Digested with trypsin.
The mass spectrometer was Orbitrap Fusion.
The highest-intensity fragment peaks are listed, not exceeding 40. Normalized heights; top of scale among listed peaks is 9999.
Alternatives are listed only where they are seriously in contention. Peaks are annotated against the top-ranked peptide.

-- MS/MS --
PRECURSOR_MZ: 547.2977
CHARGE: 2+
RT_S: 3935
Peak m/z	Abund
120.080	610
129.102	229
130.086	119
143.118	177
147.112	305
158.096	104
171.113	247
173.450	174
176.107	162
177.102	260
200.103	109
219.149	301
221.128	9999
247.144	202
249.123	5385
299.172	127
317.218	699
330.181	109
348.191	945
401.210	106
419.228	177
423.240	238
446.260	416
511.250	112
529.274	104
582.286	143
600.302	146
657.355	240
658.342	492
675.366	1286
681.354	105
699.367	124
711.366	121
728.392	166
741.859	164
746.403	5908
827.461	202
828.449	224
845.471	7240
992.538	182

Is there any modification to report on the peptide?
None.

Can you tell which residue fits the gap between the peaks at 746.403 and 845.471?
The two peaks differ by 99.068; this matches valine (V), residue mass 99.068.

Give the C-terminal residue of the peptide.
Lysine, i.e. K.

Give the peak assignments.
221.128 a_2
845.471 y_8
746.403 y_7
249.123 b_2
675.366 y_6
348.191 b_3
317.218 y_3
120.080 immonium F
658.342 y_6-NH3
446.260 y_4
147.112 y_1
219.149 internal FV-CO
171.113 internal VA
657.355 y_6-H2O
423.240 y_8 2+
129.102 y_1-H2O
828.449 y_8-NH3
247.144 internal FV
827.461 y_8-H2O
992.538 y_9
143.118 internal VA-CO
419.228 b_4
728.392 y_7-H2O
299.172 internal VAQ
130.086 y_1-NH3
330.181 b_3-H2O
200.103 internal AQ
529.274 b_5-H2O

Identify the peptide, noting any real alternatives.
TFVAQTEGLK
P(correct): 99%
Not ruled out: none found

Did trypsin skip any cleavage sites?
No, none.